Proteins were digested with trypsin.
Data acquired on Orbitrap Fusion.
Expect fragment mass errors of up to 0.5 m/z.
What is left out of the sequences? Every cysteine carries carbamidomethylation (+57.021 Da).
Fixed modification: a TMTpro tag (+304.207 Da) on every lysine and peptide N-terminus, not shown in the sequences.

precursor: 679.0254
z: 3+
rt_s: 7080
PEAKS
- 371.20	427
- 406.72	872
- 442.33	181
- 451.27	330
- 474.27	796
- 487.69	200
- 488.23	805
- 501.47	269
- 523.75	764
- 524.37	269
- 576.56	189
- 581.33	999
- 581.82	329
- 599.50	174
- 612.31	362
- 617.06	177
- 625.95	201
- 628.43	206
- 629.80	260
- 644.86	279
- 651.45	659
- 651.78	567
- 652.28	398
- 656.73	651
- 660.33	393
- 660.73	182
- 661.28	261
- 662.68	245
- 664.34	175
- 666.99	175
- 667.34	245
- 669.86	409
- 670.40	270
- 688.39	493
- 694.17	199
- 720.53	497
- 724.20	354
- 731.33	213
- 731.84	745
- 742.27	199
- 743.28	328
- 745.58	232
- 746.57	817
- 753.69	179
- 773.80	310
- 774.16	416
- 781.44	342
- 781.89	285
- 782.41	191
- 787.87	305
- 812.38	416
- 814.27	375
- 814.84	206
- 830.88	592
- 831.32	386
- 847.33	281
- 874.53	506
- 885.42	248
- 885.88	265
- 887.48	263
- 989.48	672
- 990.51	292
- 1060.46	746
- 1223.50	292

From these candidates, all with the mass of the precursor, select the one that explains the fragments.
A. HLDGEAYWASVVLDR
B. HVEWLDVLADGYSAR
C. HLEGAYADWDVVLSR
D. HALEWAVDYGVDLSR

C; HLEGAYADWDVVLSR.

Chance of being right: 99%
Peak labels:
| m/z | ion |
|---|---|
| 371.20 | b4(2+) |
| 406.72 | b5(2+) |
| 442.33 | b1 |
| 474.27 | y4 |
| 488.23 | b6(2+) |
| 523.75 | b7(2+) |
| 581.33 | b8(2+) |
| 612.31 | y10(2+) |
| 667.34 | y12-H2O(2+) or b3-NH3 |
| 670.40 | y6-H2O |
| 688.39 | y6 |
| 731.84 | b10(2+) |
| 781.44 | b11(2+) |
| 812.38 | b5 |
| 830.88 | b12(2+) |
| 874.53 | y7 |
| 887.48 | b13(2+) |
| 989.48 | y8 |
| 990.51 | y8+i |
| 1060.46 | y9 |
| 1223.50 | y10 |